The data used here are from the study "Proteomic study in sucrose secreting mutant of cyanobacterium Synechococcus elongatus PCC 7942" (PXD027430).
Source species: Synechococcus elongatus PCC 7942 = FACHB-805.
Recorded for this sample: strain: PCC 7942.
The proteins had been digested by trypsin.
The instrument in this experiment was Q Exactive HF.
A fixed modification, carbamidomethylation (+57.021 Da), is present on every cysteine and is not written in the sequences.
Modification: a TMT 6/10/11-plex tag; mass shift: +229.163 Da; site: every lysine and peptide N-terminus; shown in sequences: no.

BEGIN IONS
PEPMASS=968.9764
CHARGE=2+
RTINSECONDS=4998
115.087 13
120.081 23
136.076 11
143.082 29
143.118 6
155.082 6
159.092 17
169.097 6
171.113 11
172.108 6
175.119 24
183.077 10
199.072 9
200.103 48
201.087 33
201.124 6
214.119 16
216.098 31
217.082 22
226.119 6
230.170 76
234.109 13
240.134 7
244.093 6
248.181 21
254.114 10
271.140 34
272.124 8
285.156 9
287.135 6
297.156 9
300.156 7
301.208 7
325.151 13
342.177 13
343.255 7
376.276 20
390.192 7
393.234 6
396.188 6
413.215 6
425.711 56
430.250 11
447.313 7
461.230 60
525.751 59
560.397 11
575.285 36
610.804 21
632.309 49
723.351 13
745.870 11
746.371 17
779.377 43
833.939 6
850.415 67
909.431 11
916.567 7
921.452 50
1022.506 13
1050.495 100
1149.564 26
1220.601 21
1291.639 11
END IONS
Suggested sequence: AESDFAAEVAAQAAAAQS (0.99)
Mods: only the fixed ones
Calculated mass: 1935.9377 Da
Precursor mass error: +0.3 ppm
Intensity explained: 50%
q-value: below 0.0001
Source protein: Elongation factor Ts (tsf, Q31K58)
Organism: Synechococcus elongatus
Precursor neutral mass: 1935.938 Da
Order taken from the database: S3-D4, Q12-A16, Q17-S18
Fragment annotation: {"imm(F)": 120.081, "internal-AAA": 214.119, "y2-H2O": 216.098, "y2-NH3": 217.082, "tag ion": 230.170, "y2": 234.109, "internal-AAE-H2O": 254.114, "internal-AAQ": 271.140, "internal-AAE": 272.124, "internal-AAAA": 285.156, "y3-H2O": 287.135, "internal-AEV": 300.156, "b1": 301.208, "internal-AAQA": 342.177, "b2": 430.250, "b4": 632.309, "b5": 779.377, "b6": 850.415, "b7": 921.452, "a8": 1022.506, "b8": 1050.495, "b9": 1149.564, "b10": 1220.601, "b11": 1291.639}
Probable second peptide in the scan: YNSEWLAGLDLAK/2 at m/z 969.54, with y1 376.276, y2 447.313, y3 560.397, b4 723.351, b5 909.431, y7 916.567